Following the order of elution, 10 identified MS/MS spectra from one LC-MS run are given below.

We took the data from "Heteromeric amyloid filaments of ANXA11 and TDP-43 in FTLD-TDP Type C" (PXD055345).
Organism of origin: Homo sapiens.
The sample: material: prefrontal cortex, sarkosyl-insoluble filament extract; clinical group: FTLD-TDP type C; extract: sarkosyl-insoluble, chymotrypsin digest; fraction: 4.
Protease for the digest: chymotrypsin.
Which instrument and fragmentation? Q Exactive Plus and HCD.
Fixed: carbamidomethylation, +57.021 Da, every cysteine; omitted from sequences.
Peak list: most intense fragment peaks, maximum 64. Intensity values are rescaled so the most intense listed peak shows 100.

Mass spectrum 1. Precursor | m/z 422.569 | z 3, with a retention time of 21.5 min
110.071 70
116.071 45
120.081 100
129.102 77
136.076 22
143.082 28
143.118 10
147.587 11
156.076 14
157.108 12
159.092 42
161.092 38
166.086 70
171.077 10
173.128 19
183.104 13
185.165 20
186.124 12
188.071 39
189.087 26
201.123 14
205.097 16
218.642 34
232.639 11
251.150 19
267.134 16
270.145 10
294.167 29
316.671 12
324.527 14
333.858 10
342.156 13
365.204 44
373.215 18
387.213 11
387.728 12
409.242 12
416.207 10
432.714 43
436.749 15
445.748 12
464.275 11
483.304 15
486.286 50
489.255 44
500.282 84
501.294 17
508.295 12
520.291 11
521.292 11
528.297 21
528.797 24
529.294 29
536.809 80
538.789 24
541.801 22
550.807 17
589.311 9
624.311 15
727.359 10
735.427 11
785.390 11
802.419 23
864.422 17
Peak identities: 166.086 -> y1 +F; 267.134 -> y2 +T; 802.419 -> y7; 294.167 -> b2 +RH; 147.587 -> b2^2+; 365.204 -> b3 +A; 183.104 -> b3^2+; 464.275 -> b4 +V; 232.639 -> b4^2+; 521.292 -> b5 +G; 387.728 -> b7^2+ +PR; 500.282 -> b9^2+ +PQ; 550.807 -> b10^2+ +T; 785.390 -> y7-NH3; 541.801 -> b10-H2O^2+; 110.071 -> immonium H; 120.081 -> immonium F
Plausible peptides: {"RHAVGPRPQTF": 0.99}
Chemical formula: C56H88N20O14
Cleavages seen: 7 of 10
Protein match: Protein kinase C epsilon type (PRKCE, Q02156)

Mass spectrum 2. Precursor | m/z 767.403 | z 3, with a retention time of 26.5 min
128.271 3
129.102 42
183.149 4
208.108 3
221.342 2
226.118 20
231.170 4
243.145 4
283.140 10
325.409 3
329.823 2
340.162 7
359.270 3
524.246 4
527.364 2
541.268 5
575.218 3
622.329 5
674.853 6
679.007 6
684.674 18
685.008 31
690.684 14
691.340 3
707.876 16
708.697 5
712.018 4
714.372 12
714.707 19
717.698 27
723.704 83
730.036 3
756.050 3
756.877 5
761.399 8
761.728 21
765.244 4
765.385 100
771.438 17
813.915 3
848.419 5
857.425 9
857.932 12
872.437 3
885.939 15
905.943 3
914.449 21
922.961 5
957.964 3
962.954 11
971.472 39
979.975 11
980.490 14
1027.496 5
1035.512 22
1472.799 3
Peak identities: 231.170 -> y2 +VL; 359.270 -> y3 +K; 771.438 -> y8; 707.876 -> b13^2+; 765.385 -> b14^2+ +D; 813.915 -> b15^2+ +P; 857.425 -> b16^2+ +S; 885.939 -> b17^2+ +G; 914.449 -> b18^2+ +G; 971.472 -> b19^2+ +N; 1035.512 -> b20^2+ +K; 756.877 -> b14-NH3^2+; 848.419 -> b16-H2O^2+; 905.943 -> b18-NH3^2+; 962.954 -> b19-NH3^2+; 761.399 -> precursor-H2O^3+; 761.728 -> precursor-NH3^3+; 243.145 -> NK internal; 857.932 -> b16^2+ M+1
Plausible peptides: {"STSKRITRPGNTDDPSGGNKVL": 0.90}
Chemical formula: C94H162N32O35
Cleavages seen: 8 of 21
Protein match: Heterogeneous nuclear ribonucleoprotein L-like (HNRNPLL, Q8WVV9)

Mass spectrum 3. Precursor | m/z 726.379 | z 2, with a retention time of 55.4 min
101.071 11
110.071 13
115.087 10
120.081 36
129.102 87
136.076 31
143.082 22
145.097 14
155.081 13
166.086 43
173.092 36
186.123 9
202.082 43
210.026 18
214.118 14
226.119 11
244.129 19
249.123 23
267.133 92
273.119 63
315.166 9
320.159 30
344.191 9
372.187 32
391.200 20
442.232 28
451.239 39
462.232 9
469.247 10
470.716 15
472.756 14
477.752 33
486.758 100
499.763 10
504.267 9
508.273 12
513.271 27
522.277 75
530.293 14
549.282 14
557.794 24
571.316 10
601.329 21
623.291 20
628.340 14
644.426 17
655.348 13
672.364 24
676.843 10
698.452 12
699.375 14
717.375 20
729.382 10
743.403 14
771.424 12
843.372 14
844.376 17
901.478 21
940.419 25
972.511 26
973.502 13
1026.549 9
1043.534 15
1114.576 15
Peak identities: 166.086 -> y1 +F; 267.133 -> y2 +T; 202.082 -> b2 +SN; 273.119 -> b3 +A; 372.187 -> b4 +V; 628.340 -> b6 +KQ; 729.382 -> b7 +T; 901.478 -> b9 +TA; 451.239 -> b9^2+; 972.511 -> b10 +A; 486.758 -> b10^2+; 522.277 -> b11^2+ +A; 1114.576 -> b12 +A; 557.794 -> b12^2+; 249.123 -> y2-H2O; 320.159 -> y3-H2O; 391.200 -> y4-H2O; 462.232 -> y5-H2O; 442.232 -> b9-H2O^2+; 477.752 -> b10-H2O^2+; 513.271 -> b11-H2O^2+; 549.282 -> b12-NH3^2+; 344.191 -> a4; 717.375 -> precursor-H2O^2+; 115.087 -> AA-CO internal; 143.082 -> AA internal; 145.097 -> TA-CO internal; 155.081 -> TA-H2O internal; 173.092 -> TA internal; 214.118 -> AAA internal; 226.119 -> TAA-H2O internal; 244.129 -> TAA internal; 315.166 -> TAAA internal; 101.071 -> immonium Q; 120.081 -> immonium F
Plausible peptides: {"SNAVKQTTAAAAATF": 0.99}
Chemical formula: C62H102N18O22
Cleavages seen: 11 of 14
Protein match: Synapsin-1 (SYN1, P17600)

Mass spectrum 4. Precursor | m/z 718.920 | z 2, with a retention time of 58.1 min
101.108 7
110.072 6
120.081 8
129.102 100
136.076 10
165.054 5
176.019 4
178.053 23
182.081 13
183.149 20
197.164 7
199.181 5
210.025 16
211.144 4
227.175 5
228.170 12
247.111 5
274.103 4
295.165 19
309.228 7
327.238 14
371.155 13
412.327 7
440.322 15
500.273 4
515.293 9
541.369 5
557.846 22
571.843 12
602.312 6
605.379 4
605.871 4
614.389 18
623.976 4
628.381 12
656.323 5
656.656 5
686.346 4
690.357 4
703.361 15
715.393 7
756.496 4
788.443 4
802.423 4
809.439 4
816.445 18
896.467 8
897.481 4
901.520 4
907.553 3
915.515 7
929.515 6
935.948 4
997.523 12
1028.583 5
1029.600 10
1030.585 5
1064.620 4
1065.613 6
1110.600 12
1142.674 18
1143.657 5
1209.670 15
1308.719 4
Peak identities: 182.081 -> y1 +Y; 295.165 -> y2 +L; 809.439 -> y7; 896.467 -> y8 +S; 997.523 -> y9 +T; 1110.600 -> y10 +I; 1209.670 -> y11 +V; 228.170 -> b2 +KV; 327.238 -> b3 +V; 440.322 -> b4 +I; 541.369 -> b5 +T; 756.496 -> b7 +SK; 1029.600 -> b10 +SGE; 1142.674 -> b11 +I; 571.843 -> b11^2+; 628.381 -> b12^2+ +L; 211.144 -> b2-NH3; 309.228 -> b3-H2O; 101.108 -> a1; 412.327 -> a4; 274.103 -> SGE internal; 136.076 -> immonium Y
Plausible peptides: {"KVVITSKSGEILY": 0.99}
Chemical formula: C66H113N15O20
Cleavages seen: 9 of 12
Protein match: 1,4-alpha-glucan-branching enzyme (GBE1, Q04446)

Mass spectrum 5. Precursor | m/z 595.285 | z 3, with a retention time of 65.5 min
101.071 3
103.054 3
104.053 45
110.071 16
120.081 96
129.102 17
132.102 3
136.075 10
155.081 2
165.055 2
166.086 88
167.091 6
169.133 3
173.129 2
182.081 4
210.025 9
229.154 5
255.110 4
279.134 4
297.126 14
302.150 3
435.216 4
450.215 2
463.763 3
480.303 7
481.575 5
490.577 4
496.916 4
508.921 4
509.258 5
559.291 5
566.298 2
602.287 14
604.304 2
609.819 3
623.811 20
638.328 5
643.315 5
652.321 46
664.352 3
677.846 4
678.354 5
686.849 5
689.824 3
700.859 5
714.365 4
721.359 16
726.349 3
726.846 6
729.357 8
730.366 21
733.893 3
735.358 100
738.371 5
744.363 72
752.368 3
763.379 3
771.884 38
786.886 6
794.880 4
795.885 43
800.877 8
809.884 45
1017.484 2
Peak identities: 166.086 -> y1 +F; 297.126 -> y2 +M; 602.287 -> b5; 559.291 -> b9^2+; 623.811 -> b10^2+ +E; 652.321 -> b11^2+ +G; 744.363 -> b13^2+ +PS; 809.884 -> b14^2+ +M; 255.110 -> b2-NH3; 643.315 -> b11-H2O^2+; 735.358 -> b13-H2O^2+; 800.877 -> b14-H2O^2+; 155.081 -> GP internal; 104.053 -> immonium M; 120.081 -> immonium F; 136.075 -> immonium Y; 167.091 -> y1 M+1
Plausible peptides: {"DRKSDRPVYEGPSMF": 0.99}
Chemical formula: C77H118N22O25S
Cleavages seen: 6 of 14
Protein match: YLP motif-containing protein 1 (YLPM1, P49750)

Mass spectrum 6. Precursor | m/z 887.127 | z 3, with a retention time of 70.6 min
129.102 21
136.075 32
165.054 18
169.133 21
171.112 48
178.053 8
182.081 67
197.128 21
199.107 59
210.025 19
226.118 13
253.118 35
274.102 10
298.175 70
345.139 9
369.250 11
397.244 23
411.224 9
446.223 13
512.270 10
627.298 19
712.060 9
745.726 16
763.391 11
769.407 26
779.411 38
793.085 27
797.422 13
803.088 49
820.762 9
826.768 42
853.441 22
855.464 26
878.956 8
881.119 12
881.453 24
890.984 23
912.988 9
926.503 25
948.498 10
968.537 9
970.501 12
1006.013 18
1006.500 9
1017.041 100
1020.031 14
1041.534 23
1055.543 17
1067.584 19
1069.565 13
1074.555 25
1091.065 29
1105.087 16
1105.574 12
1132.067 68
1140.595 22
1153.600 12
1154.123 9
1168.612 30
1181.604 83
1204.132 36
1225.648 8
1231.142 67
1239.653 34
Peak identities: 182.081 -> y1 +Y; 253.118 -> y2 +A; 1017.041 -> y18^2+; 1074.555 -> y19^2+ +D; 1132.067 -> y20^2+ +D; 1181.604 -> y21^2+ +V; 1231.142 -> y22^2+ +V; 853.441 -> y23^3+ +P; 199.107 -> b2 +TP; 298.175 -> b3 +V; 397.244 -> b4 +V; 512.270 -> b5 +D; 627.298 -> b6 +D; 1067.584 -> b19^2+; 1168.612 -> b21^2+ +SD; 1204.132 -> b22^2+ +A; 1239.653 -> b23^2+ +A; 171.112 -> a2; 369.250 -> a4; 881.119 -> precursor-H2O^3+; 881.453 -> precursor-NH3^3+; 169.133 -> PV-CO internal; 197.128 -> PV internal; 274.102 -> SDA internal; 345.139 -> SDAA internal; 411.224 -> PVVD internal; 136.075 -> immonium Y
Plausible peptides: {"TPVVDDPVTERVRKNTQVVSDAAY": 0.90}
Chemical formula: C114H187N33O40
Cleavages seen: 10 of 23
Protein match: Nebulette (NEBL, O76041)

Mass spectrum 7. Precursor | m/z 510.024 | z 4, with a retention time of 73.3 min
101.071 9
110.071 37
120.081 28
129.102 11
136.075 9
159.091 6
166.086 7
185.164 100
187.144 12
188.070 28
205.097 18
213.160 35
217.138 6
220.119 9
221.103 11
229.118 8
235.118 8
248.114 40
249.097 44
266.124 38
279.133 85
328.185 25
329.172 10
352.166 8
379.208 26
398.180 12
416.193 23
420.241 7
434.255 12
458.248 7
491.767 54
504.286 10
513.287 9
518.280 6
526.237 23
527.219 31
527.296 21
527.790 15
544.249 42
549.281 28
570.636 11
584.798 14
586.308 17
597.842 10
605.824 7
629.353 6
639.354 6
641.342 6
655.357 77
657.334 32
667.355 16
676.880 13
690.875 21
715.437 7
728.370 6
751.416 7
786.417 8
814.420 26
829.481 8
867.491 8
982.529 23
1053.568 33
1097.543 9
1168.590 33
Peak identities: 279.133 -> y2 +PY; 416.193 -> y3 +H; 544.249 -> y4 +Q; 657.334 -> y5 +L; 329.172 -> y5^2+; 728.370 -> y6 +A; 570.636 -> y15^3+; 213.160 -> b2 +VI; 328.185 -> b3 +D; 597.842 -> b11^2+; 655.357 -> b12^2+ +D; 690.875 -> b13^2+ +A; 398.180 -> y3-H2O; 526.237 -> y4-H2O; 527.219 -> y4-NH3; 185.164 -> a2; 229.118 -> ID internal; 235.118 -> HP internal; 266.124 -> QH internal; 379.208 -> LQH internal; 101.071 -> immonium Q; 110.071 -> immonium H; 136.075 -> immonium Y
Plausible peptides: {"VIDPAKRISVDDALQHPY": 0.90}
Chemical formula: C91H145N25O28
Cleavages seen: 8 of 17
Protein match: Mitogen-activated protein kinase 10 (MAPK10, P53779)

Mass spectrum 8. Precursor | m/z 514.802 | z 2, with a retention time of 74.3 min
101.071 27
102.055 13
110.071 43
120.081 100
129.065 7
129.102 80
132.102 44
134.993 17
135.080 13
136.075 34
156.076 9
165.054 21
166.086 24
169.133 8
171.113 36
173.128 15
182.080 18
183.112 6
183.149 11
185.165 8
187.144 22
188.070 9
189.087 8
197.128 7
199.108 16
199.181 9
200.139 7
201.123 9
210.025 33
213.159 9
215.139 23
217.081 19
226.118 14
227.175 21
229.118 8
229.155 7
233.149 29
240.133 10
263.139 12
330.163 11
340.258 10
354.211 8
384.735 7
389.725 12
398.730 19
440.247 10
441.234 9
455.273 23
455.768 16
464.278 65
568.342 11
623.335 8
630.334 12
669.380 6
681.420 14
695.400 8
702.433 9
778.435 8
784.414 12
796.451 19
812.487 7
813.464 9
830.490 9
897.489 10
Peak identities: 132.102 -> y1 +L; 233.149 -> y2 +T; 702.433 -> y6; 830.490 -> y7 +Q; 464.278 -> y8^2+ +P; 199.108 -> b2 +TP; 568.342 -> b5 +QKL; 681.420 -> b6 +L; 796.451 -> b7 +D; 398.730 -> b7^2+; 897.489 -> b8 +T; 215.139 -> y2-H2O; 330.163 -> y3-H2O; 812.487 -> y7-H2O; 813.464 -> y7-NH3; 455.273 -> y8-H2O^2+; 455.768 -> y8-NH3^2+; 778.435 -> b7-H2O; 389.725 -> b7-H2O^2+; 440.247 -> b8-H2O^2+; 171.113 -> a2; 354.211 -> PQK internal; 695.400 -> PQKLLD internal; 101.071 -> immonium Q
Plausible peptides: {"TPQKLLDTL": 0.99}
Chemical formula: C46H81N11O15
Cleavages seen: 7 of 8
Protein match: Syntaxin-binding protein 1 (STXBP1, P61764)

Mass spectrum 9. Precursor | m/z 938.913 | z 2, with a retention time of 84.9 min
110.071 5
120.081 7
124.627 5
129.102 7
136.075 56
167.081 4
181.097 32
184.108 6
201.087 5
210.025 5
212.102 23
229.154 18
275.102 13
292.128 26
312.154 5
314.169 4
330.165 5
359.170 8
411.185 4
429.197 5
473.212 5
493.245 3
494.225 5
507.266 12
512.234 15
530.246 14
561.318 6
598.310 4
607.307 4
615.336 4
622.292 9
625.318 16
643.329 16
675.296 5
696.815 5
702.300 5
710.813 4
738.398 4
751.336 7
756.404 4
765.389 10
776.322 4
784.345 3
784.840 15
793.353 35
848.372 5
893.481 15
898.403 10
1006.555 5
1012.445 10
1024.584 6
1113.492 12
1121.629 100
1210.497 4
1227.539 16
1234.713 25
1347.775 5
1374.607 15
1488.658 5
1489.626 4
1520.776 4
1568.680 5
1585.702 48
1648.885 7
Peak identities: 507.266 -> y4; 622.292 -> y5 +D; 751.336 -> y6 +E; 898.403 -> y7 +F; 1012.445 -> y8 +N; 1113.492 -> y9 +T; 1227.539 -> y10 +N; 1374.607 -> y11 +F; 1488.658 -> y12 +N; 1585.702 -> y13 +P; 793.353 -> y13^2+; 292.128 -> b2 +YQ; 1568.680 -> y13-NH3; 784.345 -> y13-H2O^2+; 784.840 -> y13-NH3^2+; 275.102 -> b2-NH3; 184.108 -> PN-CO internal; 212.102 -> PN internal; 359.170 -> PNF internal; 473.212 -> PNFN internal; 120.081 -> immonium F; 136.075 -> immonium Y
Plausible peptides: {"YQPNFNTNFEDRNAF": 0.99}
Chemical formula: C84H113N23O27
Cleavages seen: 10 of 14
Protein match: Cytoplasmic FMR1-interacting protein 1 (CYFIP1, Q7L576)

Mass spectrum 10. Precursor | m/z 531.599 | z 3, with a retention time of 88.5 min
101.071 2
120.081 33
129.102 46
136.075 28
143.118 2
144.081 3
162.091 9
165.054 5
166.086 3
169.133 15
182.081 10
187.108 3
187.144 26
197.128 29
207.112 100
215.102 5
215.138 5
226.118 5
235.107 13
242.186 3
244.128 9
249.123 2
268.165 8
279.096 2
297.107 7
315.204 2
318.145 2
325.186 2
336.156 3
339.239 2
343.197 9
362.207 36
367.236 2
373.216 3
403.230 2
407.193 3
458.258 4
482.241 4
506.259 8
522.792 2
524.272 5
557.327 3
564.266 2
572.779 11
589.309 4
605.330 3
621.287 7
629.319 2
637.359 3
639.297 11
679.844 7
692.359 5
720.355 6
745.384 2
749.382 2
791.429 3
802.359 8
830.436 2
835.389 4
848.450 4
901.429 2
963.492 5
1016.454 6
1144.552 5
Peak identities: 182.081 -> y1 +Y; 297.107 -> y2 +D; 524.272 -> y4 +KV; 639.297 -> y5 +D; 802.359 -> y6 +Y; 901.429 -> y7 +V; 1016.454 -> y8 +D; 1144.552 -> y9 +K; 572.779 -> y9^2+; 629.319 -> y10^2+ +I; 679.844 -> y11^2+ +T; 235.107 -> b2 +SF; 336.156 -> b3 +T; 692.359 -> b6 +IKD; 791.429 -> b7 +V; 279.096 -> y2-H2O; 506.259 -> y4-H2O; 621.287 -> y5-H2O; 564.266 -> y9-NH3^2+; 318.145 -> b3-H2O; 207.112 -> a2; 187.108 -> DV-CO internal; 187.144 -> TI-CO internal; 197.128 -> TI-H2O internal; 215.102 -> DV internal; 215.138 -> TI internal; 242.186 -> IK internal; 244.128 -> KD internal; 249.123 -> FT internal; 343.197 -> KDV internal; 362.207 -> FTI internal; 407.193 -> YDK internal; 458.258 -> TIKD internal; 120.081 -> immonium F; 136.075 -> immonium Y
Plausible peptides: {"SFTIKDVYDKVDY": 0.99}
Chemical formula: C74H109N15O24
Cleavages seen: 10 of 12
Protein match: Flotillin-2 (FLOT2, Q14254)